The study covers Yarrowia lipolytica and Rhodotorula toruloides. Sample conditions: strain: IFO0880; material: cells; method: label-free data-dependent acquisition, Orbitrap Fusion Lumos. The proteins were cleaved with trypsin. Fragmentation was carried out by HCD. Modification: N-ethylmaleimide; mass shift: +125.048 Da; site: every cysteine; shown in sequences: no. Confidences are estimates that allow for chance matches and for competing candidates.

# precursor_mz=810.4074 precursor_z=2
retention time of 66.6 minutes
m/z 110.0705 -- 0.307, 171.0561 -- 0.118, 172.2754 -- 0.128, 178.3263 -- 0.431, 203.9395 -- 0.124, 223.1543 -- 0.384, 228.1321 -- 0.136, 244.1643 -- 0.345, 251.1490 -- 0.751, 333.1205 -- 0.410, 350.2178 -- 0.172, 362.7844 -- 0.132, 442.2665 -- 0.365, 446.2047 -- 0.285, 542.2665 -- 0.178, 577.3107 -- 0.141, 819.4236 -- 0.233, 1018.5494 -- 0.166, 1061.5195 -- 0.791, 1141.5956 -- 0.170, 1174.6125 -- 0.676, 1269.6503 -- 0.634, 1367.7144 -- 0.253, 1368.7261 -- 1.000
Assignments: 244.1643 y2+, 442.2665 y4+, 819.4236 y7+, 1061.5195 y9+, 1174.6125 y10+, 333.1205 b3+, 446.2047 b4+, 542.2665 b5-NH3+
Leading candidate: SMNLLNQYDVPTPK
Match probability: 0.90
Precursor error: -1.4 ppm | Bonds covered: 6 of 13 | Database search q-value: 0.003 | Residues the ladder does not order: S1-N3, N6-Q7, Y8-V10, P11-T12, P13-K14